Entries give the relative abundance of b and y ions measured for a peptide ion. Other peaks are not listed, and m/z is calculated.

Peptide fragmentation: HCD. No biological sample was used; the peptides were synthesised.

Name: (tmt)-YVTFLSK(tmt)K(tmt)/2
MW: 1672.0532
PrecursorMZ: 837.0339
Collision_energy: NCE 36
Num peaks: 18
376.276 70 y1
393.234 100 b1
492.302 70 b2
540.863 9 y5(2+)
591.387 14 y6(2+)
593.350 48 b3
640.921 16 y7(2+)
649.400 12 b7(2+)
733.534 24 y2
740.418 46 b4
820.566 65 y3
853.502 34 b5
933.650 40 y4
940.534 16 b6
1080.718 33 y5
1181.766 89 y6
1280.834 47 y7
1297.792 12 b7

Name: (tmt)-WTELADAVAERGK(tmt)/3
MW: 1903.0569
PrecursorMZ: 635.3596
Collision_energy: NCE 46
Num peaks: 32
295.203 25 y3(2+)
359.724 4 y4(2+)
376.276 30 y1
395.243 6 y5(2+)
416.250 37 b1
433.297 54 y2
444.777 4 y6(2+)
480.295 100 y7(2+)
517.297 17 b2
537.809 4 y8(2+)
573.327 5 y9(2+)
589.398 7 y3
629.869 11 y10(2+)
646.340 52 b3
694.391 5 y11(2+)
718.441 3 y4
736.391 3 b11(2+)
744.915 18 y12(2+)
759.424 25 b4
789.478 6 y5
830.461 11 b5
888.546 4 y6
945.488 42 b6
959.584 15 y7
1016.525 14 b7
1074.610 6 y8
1115.593 3 b8
1145.648 9 y9
1258.732 4 y10
1315.673 1 b10
1387.774 2 y11
1488.822 2 y12

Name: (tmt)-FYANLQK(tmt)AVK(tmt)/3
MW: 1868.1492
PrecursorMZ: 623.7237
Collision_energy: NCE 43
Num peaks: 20
376.276 100 y1
377.239 96 b1
452.323 13 y4(2+)
475.344 41 y2
516.352 15 y5(2+)
540.302 53 b2
546.381 57 y3
572.895 11 y6(2+)
611.339 38 b3
629.916 11 y7(2+)
662.395 19 b7(2+)
665.435 16 y8(2+)
697.913 15 b8(2+)
725.382 60 b4
746.966 18 y9(2+)
838.466 24 b5
903.639 10 y4
966.525 17 b6
1031.698 6 y5
1144.782 2 y6

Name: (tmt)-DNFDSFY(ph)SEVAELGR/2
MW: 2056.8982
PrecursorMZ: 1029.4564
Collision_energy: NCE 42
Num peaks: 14
175.119 100 y1
232.140 35 y2
345.197 85 b1
459.240 53 b2
474.267 19 y4
545.304 26 y5
606.308 16 b3
644.373 37 y6
721.335 87 b4
773.415 11 y7
808.367 41 b5
860.447 21 y8
955.436 50 b6
1337.577 14 y11

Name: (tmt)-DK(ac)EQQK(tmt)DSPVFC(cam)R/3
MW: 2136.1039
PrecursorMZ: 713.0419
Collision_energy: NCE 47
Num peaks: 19
175.119 100 y1
258.155 3 b2(2+)
322.676 10 b3(2+)
335.150 25 y2
345.197 89 b1
386.706 3 b4(2+)
482.218 17 y3
515.303 54 b2
581.286 6 y4
629.364 5 b6(2+)
644.345 49 b3
678.339 26 y5
686.877 34 b7(2+)
730.393 10 b8(2+)
765.371 79 y6
772.404 22 b4
778.920 1 b9(2+)
880.398 7 y7
900.462 16 b5

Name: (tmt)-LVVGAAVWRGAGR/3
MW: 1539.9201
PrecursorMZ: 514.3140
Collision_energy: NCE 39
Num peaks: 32
175.119 59 y1
232.140 8 y2
258.654 7 y5(2+)
303.178 9 y3
343.254 71 b1
351.693 13 y6(2+)
360.199 93 y4
401.228 7 y7(2+)
436.746 6 y8(2+)
442.323 75 b2
472.265 7 y9(2+)
500.775 37 y10(2+)
516.300 3 y5
541.391 28 b3
550.310 63 y11(2+)
591.371 14 b9(2+)
598.413 77 b4
599.844 100 y12(2+)
619.882 3 b10(2+)
655.401 6 b11(2+)
669.450 83 b5
683.911 24 b12(2+)
702.379 6 y6
740.487 80 b6
801.448 2 y7
839.555 22 b7
872.485 3 y8
943.522 6 y9
1000.544 8 y10
1025.635 2 b8
1099.612 4 y11
1198.680 1 y12

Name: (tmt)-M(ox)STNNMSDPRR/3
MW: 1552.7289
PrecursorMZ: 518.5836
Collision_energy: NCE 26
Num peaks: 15
175.119 5 y1
214.640 100 y3(2+)
315.670 2 y5(2+)
428.273 4 y3
438.211 1 y7(2+)
495.233 1 y8(2+)
543.300 2 y4
545.757 2 y9(2+)
589.273 2 y10(2+)
630.332 5 y5
679.328 3 b4
690.316 6 b10(2+)
761.372 1 y6
793.371 7 b5
1126.471 46 b8

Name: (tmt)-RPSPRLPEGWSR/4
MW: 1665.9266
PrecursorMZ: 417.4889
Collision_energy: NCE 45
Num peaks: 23
175.119 100 y1
193.639 24 b1(2+)
242.166 17 b2(2+)
262.151 61 y2
275.175 26 b5(3+)
285.682 50 b3(2+)
334.208 7 b4(2+)
366.177 2 y6(2+)
386.271 19 b1
388.235 6 b8(3+)
407.242 4 b9(3+)
448.230 19 y3
505.252 80 y4
549.296 9 y9(2+)
570.356 4 b3
581.848 7 b8(2+)
592.812 6 y10(2+)
610.359 6 b9(2+)
634.294 37 y5
641.339 9 y11(2+)
667.409 24 b4
731.347 41 y6
844.431 11 y7